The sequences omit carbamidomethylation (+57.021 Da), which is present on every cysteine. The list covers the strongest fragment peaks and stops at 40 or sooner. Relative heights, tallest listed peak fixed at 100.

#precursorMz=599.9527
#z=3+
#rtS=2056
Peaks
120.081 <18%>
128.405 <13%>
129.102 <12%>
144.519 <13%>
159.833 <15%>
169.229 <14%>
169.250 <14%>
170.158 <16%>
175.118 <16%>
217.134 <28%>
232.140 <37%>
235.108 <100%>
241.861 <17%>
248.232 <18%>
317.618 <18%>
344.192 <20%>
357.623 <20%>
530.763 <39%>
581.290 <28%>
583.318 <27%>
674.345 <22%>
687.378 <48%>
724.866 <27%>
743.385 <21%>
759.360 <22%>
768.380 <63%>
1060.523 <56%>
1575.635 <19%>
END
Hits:
1. DFSTSVTPKQSLCDGR (prob. 90%)
Modified residues: only the fixed ones; Error: -0.0 ppm; Share of listed intensity explained: 59%; Bond coverage: 7 of 15; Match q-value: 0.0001; Neutral mass: 1796.836 Da
Peak identities: 120.081 Imm-F, 175.118 y1, 232.140 y2, 235.108 a2, 344.192 int KQS, 530.763 y9(2+), 581.290 y10(2+), 674.345 y12(2+), 724.866 y13(2+), 759.360 y14-H2O(2+), 768.380 y14(2+), 1060.523 y9

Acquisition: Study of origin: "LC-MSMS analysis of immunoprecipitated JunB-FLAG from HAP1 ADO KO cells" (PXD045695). Species sampled: Homo sapiens. Sample details: strain: HAP1; material: cells; genotype: ADO knockout, transfected with JUNB-FLAG plasmid; health: chronic myelogenous leukemia derived cell line; treatment: non-targeting control siRNA; dose: 25 nM siRNA; medium: IMDM; extract: JUNB-FLAG immunoprecipitation (Flag-Trap), Arg-C digest. Setup: Orbitrap Eclipse, HCD.